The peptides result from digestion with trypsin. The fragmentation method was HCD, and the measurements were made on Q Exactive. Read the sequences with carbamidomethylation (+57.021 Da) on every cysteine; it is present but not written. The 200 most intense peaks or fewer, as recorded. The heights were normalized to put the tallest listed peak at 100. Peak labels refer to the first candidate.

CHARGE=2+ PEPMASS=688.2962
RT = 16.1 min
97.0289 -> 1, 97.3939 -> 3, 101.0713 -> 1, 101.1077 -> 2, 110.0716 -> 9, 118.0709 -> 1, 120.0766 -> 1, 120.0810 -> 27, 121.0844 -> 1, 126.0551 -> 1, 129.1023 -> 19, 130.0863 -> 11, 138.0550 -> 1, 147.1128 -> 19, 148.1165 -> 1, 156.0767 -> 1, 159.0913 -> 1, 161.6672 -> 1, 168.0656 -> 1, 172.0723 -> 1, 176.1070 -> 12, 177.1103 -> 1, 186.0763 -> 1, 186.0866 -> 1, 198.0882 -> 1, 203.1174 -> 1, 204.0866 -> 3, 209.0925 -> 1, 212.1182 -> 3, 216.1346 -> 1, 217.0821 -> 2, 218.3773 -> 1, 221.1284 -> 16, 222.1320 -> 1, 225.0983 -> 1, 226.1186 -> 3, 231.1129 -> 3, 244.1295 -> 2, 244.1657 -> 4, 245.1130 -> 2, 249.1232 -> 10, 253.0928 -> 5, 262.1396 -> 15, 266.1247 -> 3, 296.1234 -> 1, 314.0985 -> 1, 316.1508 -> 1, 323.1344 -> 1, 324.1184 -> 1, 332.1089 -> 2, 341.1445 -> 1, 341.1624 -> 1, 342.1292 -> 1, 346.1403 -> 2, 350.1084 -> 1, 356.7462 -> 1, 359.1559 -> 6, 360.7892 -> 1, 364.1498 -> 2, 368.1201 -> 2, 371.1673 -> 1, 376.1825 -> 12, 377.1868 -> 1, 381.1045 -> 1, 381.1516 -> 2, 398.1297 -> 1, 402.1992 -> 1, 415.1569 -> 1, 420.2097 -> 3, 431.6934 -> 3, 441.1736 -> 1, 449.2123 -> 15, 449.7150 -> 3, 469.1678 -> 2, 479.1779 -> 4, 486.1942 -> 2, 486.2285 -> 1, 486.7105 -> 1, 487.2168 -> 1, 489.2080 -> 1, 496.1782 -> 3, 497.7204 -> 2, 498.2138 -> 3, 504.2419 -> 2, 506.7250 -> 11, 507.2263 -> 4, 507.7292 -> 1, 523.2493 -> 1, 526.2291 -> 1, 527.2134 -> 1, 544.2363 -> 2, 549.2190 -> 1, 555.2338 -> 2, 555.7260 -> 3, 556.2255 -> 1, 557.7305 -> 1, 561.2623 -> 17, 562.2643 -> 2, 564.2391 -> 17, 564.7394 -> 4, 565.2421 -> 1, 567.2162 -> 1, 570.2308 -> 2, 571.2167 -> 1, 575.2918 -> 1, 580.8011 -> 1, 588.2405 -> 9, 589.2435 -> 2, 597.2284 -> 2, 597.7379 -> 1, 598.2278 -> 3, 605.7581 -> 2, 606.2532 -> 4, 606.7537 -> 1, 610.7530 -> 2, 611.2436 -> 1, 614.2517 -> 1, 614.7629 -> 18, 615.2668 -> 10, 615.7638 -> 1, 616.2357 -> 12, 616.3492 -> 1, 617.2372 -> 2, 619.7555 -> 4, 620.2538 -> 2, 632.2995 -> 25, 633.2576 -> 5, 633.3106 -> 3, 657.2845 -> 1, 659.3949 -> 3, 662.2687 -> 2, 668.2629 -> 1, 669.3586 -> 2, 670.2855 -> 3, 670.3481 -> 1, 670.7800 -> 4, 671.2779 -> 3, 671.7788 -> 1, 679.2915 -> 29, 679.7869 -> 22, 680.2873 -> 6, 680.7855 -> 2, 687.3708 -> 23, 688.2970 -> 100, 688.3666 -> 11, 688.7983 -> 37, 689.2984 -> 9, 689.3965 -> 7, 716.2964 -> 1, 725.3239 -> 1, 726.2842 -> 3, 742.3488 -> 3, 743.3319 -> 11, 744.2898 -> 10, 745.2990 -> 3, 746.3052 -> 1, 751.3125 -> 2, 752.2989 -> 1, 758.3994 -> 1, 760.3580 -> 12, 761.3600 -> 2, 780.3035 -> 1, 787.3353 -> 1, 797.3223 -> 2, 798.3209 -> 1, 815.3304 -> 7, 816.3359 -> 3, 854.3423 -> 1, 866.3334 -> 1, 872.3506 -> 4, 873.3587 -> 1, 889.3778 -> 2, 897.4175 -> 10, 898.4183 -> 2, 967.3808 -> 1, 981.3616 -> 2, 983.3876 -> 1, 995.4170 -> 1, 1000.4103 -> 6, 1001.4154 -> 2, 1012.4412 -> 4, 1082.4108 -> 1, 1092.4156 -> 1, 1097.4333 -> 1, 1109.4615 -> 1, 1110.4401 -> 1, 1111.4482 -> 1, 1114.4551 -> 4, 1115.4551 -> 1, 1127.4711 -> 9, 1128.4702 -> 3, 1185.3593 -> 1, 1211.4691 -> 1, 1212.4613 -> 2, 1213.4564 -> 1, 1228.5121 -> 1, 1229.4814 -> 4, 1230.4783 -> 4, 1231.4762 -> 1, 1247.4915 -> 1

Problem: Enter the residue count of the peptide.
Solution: It has 12 residues.

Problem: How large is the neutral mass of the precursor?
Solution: Applying (m/z − 1.00728) × 2 yields 1374.578 Da.

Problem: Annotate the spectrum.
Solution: 147.1128 y(1), 262.1396 y(2), 376.1825 y(3), 504.2419 y(4), 561.2623 y(5), 632.2995 y(6), 760.3580 y(7), 897.4175 y(8), 449.2123 y(8)^2+, 1012.4412 y(9), 506.7250 y(9)^2+, 1127.4711 y(10), 564.2391 y(10)^2+, 1228.5121 y(11), 614.7629 y(11)^2+, 249.1232 b(2), 364.1498 b(3), 479.1779 b(4), 616.2357 b(5), 744.2898 b(6), 815.3304 b(7), 872.3506 b(8), 1000.4103 b(9), 1114.4551 b(10), 557.7305 b(10)^2+, 1229.4814 b(11), 129.1023 y(1)-H2O, 130.0863 y(1)-NH3, 244.1295 y(2)-H2O, 245.1130 y(2)-NH3, 359.1559 y(3)-NH3, 486.2285 y(4)-H2O, 487.2168 y(4)-NH3, 544.2363 y(5)-NH3, 742.3488 y(7)-H2O, 743.3319 y(7)-NH3, 995.4170 y(9)-NH3, 497.7204 y(9)-H2O^2+, 498.2138 y(9)-NH3^2+, 1109.4615 y(10)-H2O, 1110.4401 y(10)-NH3, 555.2338 y(10)-H2O^2+, 555.7260 y(10)-NH3^2+, 605.7581 y(11)-H2O^2+, 606.2532 y(11)-NH3^2+, 231.1129 b(2)-H2O, 346.1403 b(3)-H2O, 598.2278 b(5)-H2O, 726.2842 b(6)-H2O, 797.3223 b(7)-H2O, 854.3423 b(8)-H2O, 983.3876 b(9)-NH3, 1097.4333 b(10)-NH3, 549.2190 b(10)-NH3^2+, 1211.4691 b(11)-H2O, 1212.4613 b(11)-NH3, 221.1284 a(2), 588.2405 a(5), 716.2964 a(6), 787.3353 a(7), 679.2915 precursor-H2O^2+, 688.2970 precursor^2+, 186.0866 internal-GQ, 217.0821 internal-TD, 225.0983 internal-DH-CO, 253.0928 internal-DH, 266.1247 internal-HQ, 314.0985 internal-TDD-H2O, 332.1089 internal-TDD, 368.1201 internal-DDH, 371.1673 internal-AGQN, 381.1516 internal-DHQ, 415.1569 internal-GQND, 469.1678 internal-TDDH, 496.1782 internal-DDHQ, 101.0713 Imm-Q, 101.1077 Imm-K, 110.0716 Imm-H, 120.0810 Imm-F, 121.0844 Imm-F isotope, 148.1165 y(1) isotope, 222.1320 a(2) isotope, 377.1868 y(3) isotope, 449.7150 y(8)^2+ isotope, 507.2263 y(9)^2+ isotope, 507.7292 y(9)^2+ 2nd isotope, 556.2255 y(10)-NH3^2+ isotope, 562.2643 y(5) isotope, 564.7394 y(10)^2+ isotope, 565.2421 y(10)^2+ 2nd isotope, 589.2435 a(5) isotope, 606.7537 y(11)-NH3^2+ isotope, 615.2668 y(11)^2+ isotope, 615.7638 y(11)^2+ 2nd isotope, 617.2372 b(5) isotope, 679.7869 precursor-H2O^2+ isotope, 680.2873 precursor-H2O^2+ 2nd isotope, 680.7855 precursor-H2O^2+ 3rd isotope, 688.7983 precursor^2+ isotope, 689.2984 precursor^2+ 2nd isotope, 745.2990 b(6) isotope, 746.3052 b(6) 2nd isotope, 761.3600 y(7) isotope, 798.3209 b(7)-H2O isotope, 816.3359 b(7) isotope, 873.3587 b(8) isotope, 898.4183 y(8) isotope, 1001.4154 b(9) isotope, 1111.4482 y(10)-NH3 isotope, 1115.4551 b(10) isotope, 1128.4702 y(10) isotope, 1213.4564 b(11)-NH3 isotope, 1230.4783 b(11) isotope, 1231.4762 b(11) 2nd isotope

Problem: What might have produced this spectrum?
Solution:
* FTDDHQAGQNDK (prob. 99%)

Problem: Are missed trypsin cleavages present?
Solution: No missed cleavages.

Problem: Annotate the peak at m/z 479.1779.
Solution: The ion b(4) accounts for m/z 479.1779: the first 4 residues (FTDD), charge 1+.